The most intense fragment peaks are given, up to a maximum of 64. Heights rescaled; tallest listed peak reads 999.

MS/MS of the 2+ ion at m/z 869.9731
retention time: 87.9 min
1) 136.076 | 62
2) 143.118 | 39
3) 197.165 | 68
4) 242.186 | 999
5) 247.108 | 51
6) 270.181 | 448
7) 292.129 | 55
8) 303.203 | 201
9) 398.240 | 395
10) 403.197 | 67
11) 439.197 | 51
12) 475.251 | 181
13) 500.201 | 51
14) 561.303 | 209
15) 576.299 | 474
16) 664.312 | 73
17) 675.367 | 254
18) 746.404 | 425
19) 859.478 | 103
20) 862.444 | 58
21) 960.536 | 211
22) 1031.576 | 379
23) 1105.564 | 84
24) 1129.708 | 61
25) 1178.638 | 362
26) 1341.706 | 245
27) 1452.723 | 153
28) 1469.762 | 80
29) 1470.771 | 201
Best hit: [Carbamidomethyl]-VIQYFATIAATGDLAK, favoured
Observed mass: 1737.932 Da
What each peak is: 675.367: y7 | 746.404: y8 +A | 960.536: y10 +TI | 1031.576: y11 +A | 1178.638: y12 +F | 1341.706: y13 +Y | 1469.762: y14 +Q | 270.181: b2 +[Carbamidomethyl]-VI | 398.240: b3 +Q | 561.303: b4 +Y | 1452.723: y14-NH3 | 862.444: b7-H2O | 242.186: a2 | 292.129: int. QY | 439.197: int. QYF | 136.076: Y immonium

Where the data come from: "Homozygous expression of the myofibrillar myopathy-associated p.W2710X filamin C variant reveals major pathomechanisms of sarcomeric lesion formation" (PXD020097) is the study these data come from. The biological source of the sample is Mus musculus. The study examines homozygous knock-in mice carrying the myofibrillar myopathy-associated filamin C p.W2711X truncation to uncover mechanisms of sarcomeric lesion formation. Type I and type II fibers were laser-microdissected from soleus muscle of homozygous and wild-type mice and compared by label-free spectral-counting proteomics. Experimental condition: material: soleus muscle fiber sarcoplasm, laser-microdissected; extract: tryptic digest. Proteolysis was carried out with trypsin. MS used: Q Exactive.